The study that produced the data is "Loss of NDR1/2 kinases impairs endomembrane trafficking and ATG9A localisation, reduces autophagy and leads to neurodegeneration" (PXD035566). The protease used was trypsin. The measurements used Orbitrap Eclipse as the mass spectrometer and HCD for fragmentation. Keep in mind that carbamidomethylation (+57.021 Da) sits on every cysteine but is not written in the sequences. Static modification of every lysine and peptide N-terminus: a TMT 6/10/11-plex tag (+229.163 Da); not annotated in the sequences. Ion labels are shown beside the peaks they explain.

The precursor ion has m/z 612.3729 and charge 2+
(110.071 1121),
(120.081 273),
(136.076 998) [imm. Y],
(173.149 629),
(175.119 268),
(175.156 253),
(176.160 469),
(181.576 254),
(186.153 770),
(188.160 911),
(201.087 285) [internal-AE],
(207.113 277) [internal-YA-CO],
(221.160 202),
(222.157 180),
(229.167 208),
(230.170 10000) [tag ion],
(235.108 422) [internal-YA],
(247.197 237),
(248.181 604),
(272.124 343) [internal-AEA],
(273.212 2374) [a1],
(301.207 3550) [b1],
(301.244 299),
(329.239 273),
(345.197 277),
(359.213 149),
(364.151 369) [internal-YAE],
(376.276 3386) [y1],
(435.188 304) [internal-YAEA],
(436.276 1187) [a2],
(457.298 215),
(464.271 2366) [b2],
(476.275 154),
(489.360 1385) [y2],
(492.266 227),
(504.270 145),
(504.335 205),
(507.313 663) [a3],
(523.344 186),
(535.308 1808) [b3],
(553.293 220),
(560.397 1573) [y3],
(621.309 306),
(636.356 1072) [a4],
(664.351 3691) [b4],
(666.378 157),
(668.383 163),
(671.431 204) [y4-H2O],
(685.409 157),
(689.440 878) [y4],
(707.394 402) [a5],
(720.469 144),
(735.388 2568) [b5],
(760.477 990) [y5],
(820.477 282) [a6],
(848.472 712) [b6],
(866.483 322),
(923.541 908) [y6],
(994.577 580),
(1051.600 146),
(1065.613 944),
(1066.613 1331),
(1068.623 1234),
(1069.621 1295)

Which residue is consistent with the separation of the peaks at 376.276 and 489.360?
A difference of 113.084 is observed; it matches leucine or isoleucine (L/I), residue mass 113.084.

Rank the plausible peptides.
AYAEALK
Confidence in the match: 0.99

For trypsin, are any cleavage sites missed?
None were missed.

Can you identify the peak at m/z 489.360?
The ion at m/z 489.360 is y2, corresponding to the last 2 residues (LK), charge 1+.

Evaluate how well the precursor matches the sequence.
The error is -1.2 ppm, given a calculated m/z of 612.3736.

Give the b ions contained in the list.
b1, b2, b3, b4, b5 and b6.